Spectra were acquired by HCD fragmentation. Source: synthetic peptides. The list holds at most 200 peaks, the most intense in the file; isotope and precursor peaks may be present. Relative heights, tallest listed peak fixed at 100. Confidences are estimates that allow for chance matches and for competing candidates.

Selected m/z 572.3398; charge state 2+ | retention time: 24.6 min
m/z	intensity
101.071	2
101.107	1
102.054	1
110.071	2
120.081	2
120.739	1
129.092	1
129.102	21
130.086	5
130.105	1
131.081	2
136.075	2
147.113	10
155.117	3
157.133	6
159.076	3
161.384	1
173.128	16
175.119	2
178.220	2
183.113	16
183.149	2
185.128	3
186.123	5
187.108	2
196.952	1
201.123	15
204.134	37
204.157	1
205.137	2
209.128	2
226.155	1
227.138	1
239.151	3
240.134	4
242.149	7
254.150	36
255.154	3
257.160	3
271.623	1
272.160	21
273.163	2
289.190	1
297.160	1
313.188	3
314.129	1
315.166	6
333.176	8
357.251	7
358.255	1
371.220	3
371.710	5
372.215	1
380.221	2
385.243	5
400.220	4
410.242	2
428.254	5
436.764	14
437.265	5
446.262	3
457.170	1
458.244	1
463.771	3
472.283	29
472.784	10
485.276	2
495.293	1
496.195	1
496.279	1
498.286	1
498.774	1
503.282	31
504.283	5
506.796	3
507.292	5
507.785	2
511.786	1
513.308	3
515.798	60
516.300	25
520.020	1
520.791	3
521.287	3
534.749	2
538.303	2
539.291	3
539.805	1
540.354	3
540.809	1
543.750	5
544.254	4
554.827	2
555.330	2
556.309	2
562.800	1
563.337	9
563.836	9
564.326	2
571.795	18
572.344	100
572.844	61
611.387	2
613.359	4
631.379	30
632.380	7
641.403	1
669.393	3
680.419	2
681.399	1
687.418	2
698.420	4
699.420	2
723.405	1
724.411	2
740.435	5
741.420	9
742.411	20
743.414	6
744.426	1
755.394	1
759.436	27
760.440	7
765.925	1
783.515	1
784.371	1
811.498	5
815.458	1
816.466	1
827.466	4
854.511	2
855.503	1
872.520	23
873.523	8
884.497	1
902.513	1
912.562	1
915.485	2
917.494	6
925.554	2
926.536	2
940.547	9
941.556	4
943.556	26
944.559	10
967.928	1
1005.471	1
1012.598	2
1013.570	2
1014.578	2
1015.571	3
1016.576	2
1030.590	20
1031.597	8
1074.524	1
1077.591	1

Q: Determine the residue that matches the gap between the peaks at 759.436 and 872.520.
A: That is a gap of 113.084, so it matches leucine or isoleucine (L/I) (residue mass 113.084).

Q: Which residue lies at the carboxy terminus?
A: Lysine, K.

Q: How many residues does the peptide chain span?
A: Residue count: 11.

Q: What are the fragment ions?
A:
572.344 → prec++
572.844 → prec++ M+1
515.798 → y10++
204.134 → y2+
254.150 → b3-H2O+
503.282 → y5+
631.379 → y6+
472.283 → y9++
759.436 → y7+
943.556 → y9+
516.300 → y10++ M+1
872.520 → y8+
129.102 → y1-H2O+
272.160 → b3+
742.411 → y7-NH3+
1030.590 → y10+
173.128 → a2+
183.113 → b2-H2O+
201.123 → b2+
436.764 → y8++
944.559 → y9+ M+1
472.784 → y9++ M+1
147.113 → y1+
741.420 → y7-H2O+
563.836 → prec-H2O++ M+1
563.337 → prec-H2O++
940.547 → b9+
873.523 → y8+ M+1
1031.597 → y10+ M+1
333.176 → y3+
242.149 → internal LQ
760.440 → y7+ M+1
357.251 → a4+
632.380 → y6+ M+1
315.166 → y3-H2O+
157.133 → internal AL-CO
743.414 → y7-NH3+ M+1
186.123 → y2-H2O+
504.283 → y5+ M+1
437.265 → y8++ M+1
371.710 → y7-NH3++
130.086 → y1-NH3+
385.243 → b4+
428.254 → y4-H2O+
811.498 → b8+
400.220 → internal SALQ
941.556 → b9+ M+1
698.420 → b7+
446.262 → y4+
506.796 → y10-H2O++
513.308 → b5+
185.128 → internal AL
159.076 → internal SA
255.154 → b3-H2O+ M+1
257.160 → internal QK
463.771 → y9-NH3++
313.188 → internal ALQ
371.220 → y7-H2O++
101.071 → imm Q
926.536 → y9-NH3+
485.276 → y5-H2O+
1014.578 → y10-NH3+ M+1
187.108 → y2-NH3+
925.554 → y9-H2O+
1013.570 → y10-NH3+
205.137 → y2+ M+1
380.221 → y7++
273.163 → b3+ M+1
131.081 → internal SA-CO
699.420 → b7+ M+1
854.511 → y8-H2O+
358.255 → a4+ M+1
372.215 → y7-NH3++ M+1
496.279 → b5-NH3+
681.399 → b7-NH3+
495.293 → b5-H2O+
130.105 → y1-H2O+ M+1
641.403 → b6+
101.107 → imm K
102.054 → imm E

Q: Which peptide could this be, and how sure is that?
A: LSALQKGLEGK
Posterior probability: 99%

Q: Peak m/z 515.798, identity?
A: The peak at m/z 515.798 is the ion y10++, which here means the last 10 residues (SALQKGLEGK), charge 2+.

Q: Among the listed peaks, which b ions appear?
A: b2, b3, b4, b5, b6, b7, b8 and b9.

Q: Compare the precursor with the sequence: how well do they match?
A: The m/z calculates to 572.3402, so the error is -0.8 ppm.